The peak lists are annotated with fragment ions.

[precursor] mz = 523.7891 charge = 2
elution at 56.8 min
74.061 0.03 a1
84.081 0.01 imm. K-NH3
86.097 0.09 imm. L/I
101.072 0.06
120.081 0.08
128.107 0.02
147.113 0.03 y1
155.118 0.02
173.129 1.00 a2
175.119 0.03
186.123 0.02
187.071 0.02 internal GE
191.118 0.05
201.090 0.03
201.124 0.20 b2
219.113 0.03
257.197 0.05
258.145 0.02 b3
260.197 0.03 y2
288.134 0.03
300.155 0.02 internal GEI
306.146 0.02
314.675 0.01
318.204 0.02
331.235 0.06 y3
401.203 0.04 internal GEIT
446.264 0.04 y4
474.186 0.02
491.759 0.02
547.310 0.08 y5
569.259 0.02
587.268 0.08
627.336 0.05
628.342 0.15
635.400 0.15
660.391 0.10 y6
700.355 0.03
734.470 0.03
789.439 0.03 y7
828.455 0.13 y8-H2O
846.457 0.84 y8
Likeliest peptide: TVGEITDALK
Match probability: 99%
PTMs: none
Molecular formula: C45H79N11O17
Matched intensity: 73%
Backbone bonds with an ion: 8 of 9
From protein: Methylmalonyl-CoA mutase, mitochondrial (MMUT, P22033)
Protein positions: 561-570
Species: Homo sapiens
Observed mass: 1045.564 Da
Order not fixed by the main ion series: T1-V2

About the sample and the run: Biological source: Homo sapiens. Recorded for this sample: extract: MHC class I immunoprecipitated peptides. Measurement was carried out with no protease digestion. These spectra were measured on orbitrap.